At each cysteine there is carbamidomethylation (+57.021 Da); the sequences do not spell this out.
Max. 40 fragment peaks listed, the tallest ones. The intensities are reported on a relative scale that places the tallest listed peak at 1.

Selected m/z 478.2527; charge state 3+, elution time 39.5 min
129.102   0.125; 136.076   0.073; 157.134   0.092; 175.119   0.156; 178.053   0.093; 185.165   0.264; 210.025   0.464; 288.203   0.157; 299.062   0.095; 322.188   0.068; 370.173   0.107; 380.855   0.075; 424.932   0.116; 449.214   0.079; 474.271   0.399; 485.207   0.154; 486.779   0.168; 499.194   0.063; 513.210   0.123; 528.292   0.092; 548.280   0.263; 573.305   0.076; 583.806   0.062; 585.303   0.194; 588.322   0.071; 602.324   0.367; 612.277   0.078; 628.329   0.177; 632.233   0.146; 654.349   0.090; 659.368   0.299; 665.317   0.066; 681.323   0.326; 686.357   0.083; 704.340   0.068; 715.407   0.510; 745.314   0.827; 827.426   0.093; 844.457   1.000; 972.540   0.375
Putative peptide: LAEM(ox)KELQGEIR
Certainty: 99%
Modifications: oxidation on M4; Calculated mass: 1431.7392 Da; Error: -2.0 ppm; Bond coverage: 7 of 11; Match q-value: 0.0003; Protein: FAD/NAD(P)-binding domain-containing protein (CHLRE_12g555803v5, A0A2K3D749); Taxon: Chlamydomonas reinhardtii; Precursor neutral mass: 1431.736 Da; Order not shown by the fragments: L1-M4, G9-E10
Fragment matches:
m/z 844.457: y7
m/z 715.407: y6
m/z 474.271: y4
m/z 972.540: y8
m/z 602.324: y5
m/z 585.303: y5-17
m/z 486.779: y8^2
m/z 288.203: y2
m/z 175.119: y1
m/z 827.426: y7-17
m/z 157.134: a2
m/z 654.349: b6-64

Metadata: Source species: Chlamydomonas reinhardtii. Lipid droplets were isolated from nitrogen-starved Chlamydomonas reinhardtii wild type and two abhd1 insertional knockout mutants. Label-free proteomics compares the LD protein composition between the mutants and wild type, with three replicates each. For digestion, trypsin was used. The mass spectrometer used for acquisition was Q Exactive HF.